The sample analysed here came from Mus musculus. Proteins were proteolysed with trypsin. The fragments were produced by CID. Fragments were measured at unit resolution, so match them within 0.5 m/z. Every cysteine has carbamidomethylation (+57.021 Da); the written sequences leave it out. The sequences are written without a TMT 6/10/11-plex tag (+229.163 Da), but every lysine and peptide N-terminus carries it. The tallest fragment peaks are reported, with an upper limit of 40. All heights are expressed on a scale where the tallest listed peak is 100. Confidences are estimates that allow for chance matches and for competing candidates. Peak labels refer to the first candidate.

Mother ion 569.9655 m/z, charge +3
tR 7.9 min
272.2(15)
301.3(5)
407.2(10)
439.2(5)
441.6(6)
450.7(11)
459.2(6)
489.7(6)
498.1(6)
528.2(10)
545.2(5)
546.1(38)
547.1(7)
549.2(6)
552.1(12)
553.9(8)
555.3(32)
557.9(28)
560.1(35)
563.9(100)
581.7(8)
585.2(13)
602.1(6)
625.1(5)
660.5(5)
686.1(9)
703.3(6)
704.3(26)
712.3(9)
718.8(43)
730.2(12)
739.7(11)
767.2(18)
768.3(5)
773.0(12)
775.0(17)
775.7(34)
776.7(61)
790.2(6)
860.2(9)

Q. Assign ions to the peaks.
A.
272.2  y2
602.1  y5
703.3  y6
790.2  y7
439.2  y8^2
489.7  y9^2
581.7  y11^2
704.3  y14^2
459.2  b3
546.1  b4
730.2  b6
553.9  b10^2
718.8  b13^2
767.2  b14^2
498.1  y4-NH3
585.2  y5-NH3
528.2  b4-H2O
712.3  b6-H2O
407.2  b7-H2O^2
450.7  b8-H2O^2
563.9  parent-H2O^3
547.1  b4 isotope

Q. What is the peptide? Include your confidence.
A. ASASPSTSSTSSRPR
Match confidence: confident

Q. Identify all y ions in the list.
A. y2, y5, y6, y7, y8, y9, y11 and y14.

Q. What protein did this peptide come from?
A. Phosphatase and actin regulator (Phactr2, Q91VK6), residues 275 to 289.

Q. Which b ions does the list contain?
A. b3, b4, b6, b10, b13 and b14.